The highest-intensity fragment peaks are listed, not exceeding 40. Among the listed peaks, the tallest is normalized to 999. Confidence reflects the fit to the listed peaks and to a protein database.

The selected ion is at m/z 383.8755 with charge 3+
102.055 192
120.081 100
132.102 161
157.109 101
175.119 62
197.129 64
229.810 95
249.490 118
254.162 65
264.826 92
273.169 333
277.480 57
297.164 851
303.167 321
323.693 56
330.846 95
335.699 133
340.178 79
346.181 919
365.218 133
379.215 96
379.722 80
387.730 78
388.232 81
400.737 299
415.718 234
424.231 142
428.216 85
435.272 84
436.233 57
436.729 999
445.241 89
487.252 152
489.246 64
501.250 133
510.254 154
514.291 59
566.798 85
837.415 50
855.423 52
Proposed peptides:
  RRFARSDEL (confidence 95%)
PTMs: none; Molecular formula: C48H80N18O15; Share of listed intensity explained: 32%; Cleavages seen: 4 of 8; Source protein: Krueppel-like factor 10 (KLF10, Q13118); Location: 408-416; Residues whose order the peaks leave open: F3-S6
Peak labels:
102.055 192 "E immonium"
120.081 100 "F immonium"
132.102 161 "y(1)+"
157.109 101 "b(2)++"
175.119 62 "unknown"
197.129 64 "unknown"
229.810 95 "unknown"
249.490 118 "unknown"
254.162 65 "unknown"
264.826 92 "unknown"
273.169 333 "unknown"
277.480 57 "unknown"
297.164 851 "unknown"
303.167 321 "unknown"
323.693 56 "unknown"
330.846 95 "unknown"
335.699 133 "b(5)-NH3++"
340.178 79 "unknown"
346.181 919 "unknown"
365.218 133 "unknown"
379.215 96 "b(6)-NH3++"
379.722 80 "unknown"
387.730 78 "b(6)++"
388.232 81 "unknown"
400.737 299 "unknown"
415.718 234 "unknown"
424.231 142 "unknown"
428.216 85 "unknown"
435.272 84 "unknown"
436.233 57 "b(7)-H2O++"
436.729 999 "b(7)-NH3++"
445.241 89 "b(7)++"
487.252 152 "unknown"
489.246 64 "unknown"
501.250 133 "b(8)-NH3++"
510.254 154 "unknown"
514.291 59 "b(4)-NH3+"
566.798 85 "unknown"
837.415 50 "y(7)+"
855.423 52 "unknown"

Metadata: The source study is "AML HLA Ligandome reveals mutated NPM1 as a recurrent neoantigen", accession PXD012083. Sample: Homo sapiens. The study profiles HLA class I and class II (HLA-DR) ligandomes of primary acute myeloid leukemia tumor samples and two AML cell lines to look for endogenous neoantigens from recurrent shared mutations such as NPM1. Thirteen patient PBMC samples were each measured three times with complementary acquisition methods on an Orbitrap Elite, and the cell lines were measured on a Fusion Lumos. Sample conditions: material: peripheral blood mononuclear cells; clinical group: acute myeloid leukemia; extract: HLA-bound peptides (immunoprecipitation). Enzyme field: none; sample not digested. Method used for fragmentation: HCD.